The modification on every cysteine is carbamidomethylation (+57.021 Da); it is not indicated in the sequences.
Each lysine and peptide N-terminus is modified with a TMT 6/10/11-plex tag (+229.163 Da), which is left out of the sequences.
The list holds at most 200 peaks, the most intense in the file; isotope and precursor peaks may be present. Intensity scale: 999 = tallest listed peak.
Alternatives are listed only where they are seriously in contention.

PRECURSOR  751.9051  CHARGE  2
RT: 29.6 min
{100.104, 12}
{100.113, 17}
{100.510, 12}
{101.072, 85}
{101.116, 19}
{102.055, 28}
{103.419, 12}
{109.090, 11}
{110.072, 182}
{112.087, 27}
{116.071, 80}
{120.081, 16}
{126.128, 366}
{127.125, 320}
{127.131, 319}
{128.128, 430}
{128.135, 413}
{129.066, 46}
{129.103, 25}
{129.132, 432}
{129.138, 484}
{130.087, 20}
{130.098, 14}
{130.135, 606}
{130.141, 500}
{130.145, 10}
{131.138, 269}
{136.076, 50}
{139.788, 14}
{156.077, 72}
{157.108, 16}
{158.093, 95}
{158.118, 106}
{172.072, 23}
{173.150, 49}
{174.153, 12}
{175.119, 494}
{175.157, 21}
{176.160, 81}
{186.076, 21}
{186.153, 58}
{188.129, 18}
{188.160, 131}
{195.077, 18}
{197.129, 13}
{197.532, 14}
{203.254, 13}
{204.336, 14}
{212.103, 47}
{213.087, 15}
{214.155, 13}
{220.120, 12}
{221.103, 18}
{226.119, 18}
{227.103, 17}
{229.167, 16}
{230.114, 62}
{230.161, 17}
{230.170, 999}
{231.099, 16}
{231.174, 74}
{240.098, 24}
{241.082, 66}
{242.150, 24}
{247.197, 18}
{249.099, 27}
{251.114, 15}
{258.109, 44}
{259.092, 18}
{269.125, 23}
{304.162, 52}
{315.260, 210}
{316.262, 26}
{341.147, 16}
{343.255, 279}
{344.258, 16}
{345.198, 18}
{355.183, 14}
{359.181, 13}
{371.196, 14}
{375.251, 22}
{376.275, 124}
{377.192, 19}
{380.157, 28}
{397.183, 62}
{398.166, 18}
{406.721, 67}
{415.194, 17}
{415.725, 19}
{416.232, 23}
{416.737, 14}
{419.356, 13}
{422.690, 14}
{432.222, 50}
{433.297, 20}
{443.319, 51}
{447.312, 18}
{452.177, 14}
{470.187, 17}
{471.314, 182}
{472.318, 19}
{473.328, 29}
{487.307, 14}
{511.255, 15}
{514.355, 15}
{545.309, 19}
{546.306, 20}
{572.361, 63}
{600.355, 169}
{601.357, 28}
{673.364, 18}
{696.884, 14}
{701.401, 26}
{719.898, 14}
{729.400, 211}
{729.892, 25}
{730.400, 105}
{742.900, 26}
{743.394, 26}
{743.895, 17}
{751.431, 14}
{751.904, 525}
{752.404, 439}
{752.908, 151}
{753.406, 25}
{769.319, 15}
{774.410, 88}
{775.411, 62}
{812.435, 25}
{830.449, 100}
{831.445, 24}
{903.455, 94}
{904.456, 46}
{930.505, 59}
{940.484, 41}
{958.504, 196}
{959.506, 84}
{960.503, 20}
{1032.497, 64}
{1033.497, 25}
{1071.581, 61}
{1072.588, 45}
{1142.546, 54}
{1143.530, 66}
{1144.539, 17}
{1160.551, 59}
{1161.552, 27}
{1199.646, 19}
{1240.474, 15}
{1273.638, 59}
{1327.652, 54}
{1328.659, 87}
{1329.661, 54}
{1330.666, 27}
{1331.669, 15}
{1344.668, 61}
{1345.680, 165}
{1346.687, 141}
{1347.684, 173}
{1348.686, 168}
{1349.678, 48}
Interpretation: LQEETQLQER
Confidence: almost certain
Modified residues: only the fixed ones
Molecular formula: C60[13C]4H108N17[15N]O23
Monoisotopic mass: 1501.7939 Da
Precursor error: +1.1 ppm
Explained intensity: 76%
Backbone bonds with an ion: 9 of 9
Protein match: Transmembrane and coiled-coil domain-containing protein 6 (Tmco6, Q8BQX5)
Location: 473-482
Measured neutral mass: 1501.796 Da
Stretches of unproven order: none
Assignments:
175.119 → y1
304.162 → y2
432.222 → y3
545.309 → y4
673.364 → y5
774.410 → y6
903.455 → y7
1032.497 → y8
1160.551 → y9
343.255 → b1
471.314 → b2
600.355 → b3
729.400 → b4
830.449 → b5
958.504 → b6
1071.581 → b7
1199.646 → b8
157.108 → y1-H2O
158.093 → y1-NH3
415.194 → y3-NH3
1142.546 → y9-H2O
1143.530 → y9-NH3
812.435 → b5-H2O
315.260 → a1
443.319 → a2
572.361 → a3
701.401 → a4
930.505 → a6
742.900 → parent-H2O 2+
743.394 → parent-NH3 2+
751.904 → parent 2+
212.103 → int(TQ-H2O)
213.087 → int(ET-H2O)
214.155 → int(QL-CO)
230.114 → int(TQ)
231.099 → int(ET)
240.098 → int(QE-H2O)
241.082 → int(EE-H2O)
242.150 → int(QL)
258.109 → int(QE)
259.092 → int(EE)
371.196 → int(LQE)
101.072 → immonium Q
102.055 → immonium E
112.087 → immonium R-NH3
230.170 → intact tag
126.128 → reporter
127.125 → reporter
127.131 → reporter
128.128 → reporter
128.135 → reporter
129.132 → reporter
129.138 → reporter
130.135 → reporter
130.141 → reporter
130.145 → reporter
131.138 → reporter
231.174 → intact tag isotope
316.262 → a1 isotope
344.258 → b1 isotope
472.318 → b2 isotope
601.357 → b3 isotope
730.400 → b4 isotope
743.895 → parent-NH3 2+ isotope
752.404 → parent 2+ isotope
752.908 → parent 2+ 2nd isotope
753.406 → parent 2+ 3rd isotope
775.411 → y6 isotope
831.445 → b5 isotope
904.456 → y7 isotope
959.506 → b6 isotope
960.503 → b6 2nd isotope
1033.497 → y8 isotope
1072.588 → b7 isotope
1144.539 → y9-NH3 isotope
1161.552 → y9 isotope

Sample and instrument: Organism: Mus musculus. Sample conditions: strain: C57BL/6 background; material: tibialis anterior muscle; health: mixed: healthy and Duchenne muscular dystrophy models; time: 80 weeks of age; multiplexed genotypes: wild type, mdx, mdx52 (3 mice each); fraction: IEF fraction 34. The digest was prepared with trypsin. Fragment spectra were generated by HCD and measured on Q Exactive.